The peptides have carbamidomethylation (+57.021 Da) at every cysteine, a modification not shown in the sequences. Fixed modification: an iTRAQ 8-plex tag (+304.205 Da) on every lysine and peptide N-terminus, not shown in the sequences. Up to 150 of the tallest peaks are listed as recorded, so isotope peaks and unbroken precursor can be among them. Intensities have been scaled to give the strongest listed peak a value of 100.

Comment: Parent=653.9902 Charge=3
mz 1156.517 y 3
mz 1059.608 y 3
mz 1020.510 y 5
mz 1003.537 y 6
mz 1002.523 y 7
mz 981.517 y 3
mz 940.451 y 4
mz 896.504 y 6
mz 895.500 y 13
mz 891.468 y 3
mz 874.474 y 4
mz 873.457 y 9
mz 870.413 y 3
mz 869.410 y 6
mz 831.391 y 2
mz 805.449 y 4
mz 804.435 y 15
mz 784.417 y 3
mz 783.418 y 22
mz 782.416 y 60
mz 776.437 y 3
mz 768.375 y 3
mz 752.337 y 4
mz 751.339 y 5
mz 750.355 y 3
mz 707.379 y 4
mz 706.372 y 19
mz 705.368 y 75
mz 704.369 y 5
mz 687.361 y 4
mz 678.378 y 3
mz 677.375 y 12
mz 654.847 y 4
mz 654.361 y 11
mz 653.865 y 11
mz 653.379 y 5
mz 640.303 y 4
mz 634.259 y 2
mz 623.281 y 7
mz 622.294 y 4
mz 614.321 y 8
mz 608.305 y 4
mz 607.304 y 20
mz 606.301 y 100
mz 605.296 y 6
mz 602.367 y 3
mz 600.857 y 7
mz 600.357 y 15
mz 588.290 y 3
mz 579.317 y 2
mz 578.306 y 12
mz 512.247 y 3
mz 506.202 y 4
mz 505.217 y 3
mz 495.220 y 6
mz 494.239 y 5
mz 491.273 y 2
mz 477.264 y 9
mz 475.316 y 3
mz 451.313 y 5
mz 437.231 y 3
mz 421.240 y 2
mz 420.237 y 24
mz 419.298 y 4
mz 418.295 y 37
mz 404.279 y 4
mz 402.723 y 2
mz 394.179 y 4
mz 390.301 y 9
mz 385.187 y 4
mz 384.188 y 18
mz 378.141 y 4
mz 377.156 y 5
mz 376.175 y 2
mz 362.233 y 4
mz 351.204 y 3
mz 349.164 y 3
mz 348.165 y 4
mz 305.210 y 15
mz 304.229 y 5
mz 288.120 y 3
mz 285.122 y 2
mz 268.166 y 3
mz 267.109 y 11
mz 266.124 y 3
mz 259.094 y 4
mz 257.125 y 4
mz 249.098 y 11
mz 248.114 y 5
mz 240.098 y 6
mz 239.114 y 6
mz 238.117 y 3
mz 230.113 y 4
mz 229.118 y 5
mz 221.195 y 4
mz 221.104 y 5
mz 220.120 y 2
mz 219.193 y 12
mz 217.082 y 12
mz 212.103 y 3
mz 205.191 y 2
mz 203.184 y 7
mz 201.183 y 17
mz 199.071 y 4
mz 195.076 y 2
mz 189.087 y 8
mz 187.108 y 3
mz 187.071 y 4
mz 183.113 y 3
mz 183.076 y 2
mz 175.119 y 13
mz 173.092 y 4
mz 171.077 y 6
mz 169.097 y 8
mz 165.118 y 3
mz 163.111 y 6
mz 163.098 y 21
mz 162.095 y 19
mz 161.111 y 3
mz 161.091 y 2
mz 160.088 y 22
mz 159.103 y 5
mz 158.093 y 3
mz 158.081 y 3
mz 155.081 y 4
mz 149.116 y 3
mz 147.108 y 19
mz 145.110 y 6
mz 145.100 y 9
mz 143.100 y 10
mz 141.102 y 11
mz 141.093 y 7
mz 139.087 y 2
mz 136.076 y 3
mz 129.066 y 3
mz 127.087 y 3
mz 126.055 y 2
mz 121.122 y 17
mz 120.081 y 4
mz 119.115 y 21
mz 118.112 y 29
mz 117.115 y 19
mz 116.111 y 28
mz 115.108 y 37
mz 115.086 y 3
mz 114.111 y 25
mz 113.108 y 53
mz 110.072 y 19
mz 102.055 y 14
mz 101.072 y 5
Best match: DGEVVSEATQQQHEV
Confidence in the match: 0.99
Modifications: only the fixed ones | Explained intensity: 51% | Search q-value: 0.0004 | Species: Homo sapiens | Observed mass: 1958.949 Da | Termini: one end was not made by the enzyme
Interpreted peaks:
* 101.072 = immonium Q
* 102.055 = immonium E
* 110.072 = immonium H
* 113.108 = reporter ion
* 114.111 = reporter ion
* 115.108 = reporter ion
* 116.111 = reporter ion
* 117.115 = reporter ion
* 118.112 = reporter ion
* 119.115 = reporter ion
* 121.122 = reporter ion
* 229.118 = y2-18
* 248.114 = y4-17^2
* 288.120 = internal SEA
* 305.210 = whole tag
* 376.175 = y6-17^2
* 384.188 = y3
* 394.179 = internal QQH
* 420.237 = b1
* 421.240 = b1 isotope
* 477.264 = b2
* 494.239 = y4-18
* 495.220 = y4-17
* 512.247 = y4
* 578.306 = a3
* 588.290 = b3-18
* 606.301 = b3
* 607.304 = b3 isotope
* 608.305 = b3 2nd isotope
* 622.294 = y5-18
* 623.281 = y5-17
* 640.303 = y5
* 677.375 = a4
* 678.378 = a4 isotope
* 687.361 = b4-18
* 705.368 = b4
* 706.372 = b4 isotope
* 707.379 = b4 2nd isotope
* 750.355 = y6-18
* 751.339 = y6-17
* 752.337 = y6-17 isotope
* 776.437 = a5
* 804.435 = b5
* 869.410 = y7
* 870.413 = y7 isotope
* 873.457 = b6-18
* 891.468 = b6
* 940.451 = y8
* 1020.510 = b7
* 1156.517 = y10

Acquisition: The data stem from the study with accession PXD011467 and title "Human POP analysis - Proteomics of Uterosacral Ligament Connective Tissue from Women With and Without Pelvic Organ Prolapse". Taxonomy: Homo sapiens. Recorded for this sample: material: uterosacral ligament connective tissue. Cleavage enzyme: trypsin. Data acquired on Q Exactive.